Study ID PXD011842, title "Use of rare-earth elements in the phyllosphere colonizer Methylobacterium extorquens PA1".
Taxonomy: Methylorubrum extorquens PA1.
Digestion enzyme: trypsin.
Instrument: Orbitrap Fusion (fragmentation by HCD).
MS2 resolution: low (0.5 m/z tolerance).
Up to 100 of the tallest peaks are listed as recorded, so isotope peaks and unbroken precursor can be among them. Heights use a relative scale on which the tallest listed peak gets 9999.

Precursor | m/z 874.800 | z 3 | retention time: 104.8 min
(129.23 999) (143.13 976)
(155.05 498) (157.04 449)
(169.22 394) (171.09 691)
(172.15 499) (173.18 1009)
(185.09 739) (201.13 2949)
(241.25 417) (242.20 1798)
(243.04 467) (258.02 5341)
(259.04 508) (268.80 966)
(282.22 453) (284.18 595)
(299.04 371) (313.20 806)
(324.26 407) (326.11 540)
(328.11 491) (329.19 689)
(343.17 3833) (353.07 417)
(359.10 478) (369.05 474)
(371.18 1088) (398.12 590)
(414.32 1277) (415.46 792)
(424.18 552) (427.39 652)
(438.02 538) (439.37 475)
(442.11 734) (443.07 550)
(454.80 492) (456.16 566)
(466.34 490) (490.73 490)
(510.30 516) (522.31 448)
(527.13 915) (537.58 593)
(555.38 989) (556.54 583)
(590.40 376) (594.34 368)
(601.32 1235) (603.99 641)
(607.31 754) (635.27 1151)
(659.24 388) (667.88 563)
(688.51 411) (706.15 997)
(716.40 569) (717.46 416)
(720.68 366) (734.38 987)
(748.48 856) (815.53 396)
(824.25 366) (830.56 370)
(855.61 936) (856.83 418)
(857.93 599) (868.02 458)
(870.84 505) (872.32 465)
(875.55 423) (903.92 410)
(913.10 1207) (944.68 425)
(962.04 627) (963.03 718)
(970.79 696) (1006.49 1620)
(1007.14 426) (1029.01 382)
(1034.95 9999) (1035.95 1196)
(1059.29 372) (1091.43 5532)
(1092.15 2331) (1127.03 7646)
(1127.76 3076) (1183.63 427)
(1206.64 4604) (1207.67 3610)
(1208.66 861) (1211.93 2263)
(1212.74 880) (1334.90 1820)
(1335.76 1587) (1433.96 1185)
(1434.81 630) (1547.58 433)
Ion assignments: [(601.32, "y5"), (716.40, "y6"), (1206.64, "y10"), (1334.90, "y11"), (1433.96, "y12"), (855.61, "y14(2+)"), (913.10, "y15(2+)"), (970.79, "y16(2+)"), (1006.49, "y17(2+)"), (1034.95, "y18(2+)"), (1091.43, "y19(2+)"), (1127.03, "y20(2+)"), (1211.93, "y22(2+)"), (201.13, "b2"), (258.02, "b3"), (371.18, "b4"), (442.11, "b5"), (555.38, "b6"), (424.18, "b5-18"), (594.34, "b7-18"), (748.48, "b15-18(2+)"), (173.18, "a2"), (343.17, "a4"), (414.32, "a5"), (1207.67, "y10 13C"), (1335.76, "y11 13C"), (1434.81, "y12 13C")]
Candidate peptides:
#1 AEGLALGADDYIVKPFVFDELLAR [confident]
Chemical formula: C122H188N28O36
Monoisotopic mass: 2621.3741 Da
Intensity explained: 57%
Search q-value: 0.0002
Protein: Response regulator (mxbM, Q49121)
Location: 90-113